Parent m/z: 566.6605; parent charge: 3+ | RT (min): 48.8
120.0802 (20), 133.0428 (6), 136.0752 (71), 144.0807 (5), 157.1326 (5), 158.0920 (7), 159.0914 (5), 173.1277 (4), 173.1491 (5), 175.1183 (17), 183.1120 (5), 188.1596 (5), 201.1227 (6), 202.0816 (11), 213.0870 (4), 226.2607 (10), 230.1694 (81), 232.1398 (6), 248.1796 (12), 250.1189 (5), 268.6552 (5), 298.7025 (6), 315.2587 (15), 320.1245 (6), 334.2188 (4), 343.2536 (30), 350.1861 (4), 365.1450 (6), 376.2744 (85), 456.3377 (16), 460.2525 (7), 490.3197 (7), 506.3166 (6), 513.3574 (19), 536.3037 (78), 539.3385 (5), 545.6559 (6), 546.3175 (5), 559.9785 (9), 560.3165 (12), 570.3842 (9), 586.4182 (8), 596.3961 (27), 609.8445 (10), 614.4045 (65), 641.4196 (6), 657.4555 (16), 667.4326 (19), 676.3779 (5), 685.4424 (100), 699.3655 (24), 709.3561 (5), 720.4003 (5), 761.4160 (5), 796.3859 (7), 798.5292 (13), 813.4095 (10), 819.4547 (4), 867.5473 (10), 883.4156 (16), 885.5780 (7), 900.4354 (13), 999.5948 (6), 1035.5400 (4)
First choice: (tmt)-ILGTAISNYC(cam)K(tmt)
Chance of being right: 99%
Other contenders: n/a
Elemental formula: C70[13C]8H130N16[15N]2O21S
Precursor error: +0.5 ppm
Share of listed intensity explained: 74%
Backbone bonds with an ion: 10 of 10
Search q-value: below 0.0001
Protein: Sacsin (SACS, Q9NZJ4)
Taxon: Homo sapiens
Order taken from the database: none
Explained peaks: y1 = 376.2744, y2 = 536.3037, y2(2+) = 268.6552, y3 = 699.3655, y3(2+) = 350.1861, y4 = 813.4095, y5 = 900.4354, b1 = 343.2536, b2 = 456.3377, b3 = 513.3574, b4 = 614.4045, b5 = 685.4424, b6 = 798.5292, b8 = 999.5948, y4-NH3 = 796.3859, y5-NH3 = 883.4156, b4-H2O = 596.3961, b5-H2O = 667.4326, b7-H2O = 867.5473, a1 = 315.2587, IS-CO internal = 173.1277, IS-H2O internal = 183.1120, IS internal = 201.1227, SN internal = 202.0816, SNY internal = 365.1450, Imm-C(cam) = 133.0428, Imm-Y = 136.0752, whole tag = 230.1694

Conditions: The analysed material came from Homo sapiens. Conditions of this sample: strain: SaOS-2; material: osteosarcoma cells; tmt mix: MST4 overexpression and empty vector control, three replicates each. The enzyme used for digestion was trypsin. Fragmentation by HCD; spectra measured on Orbitrap Fusion.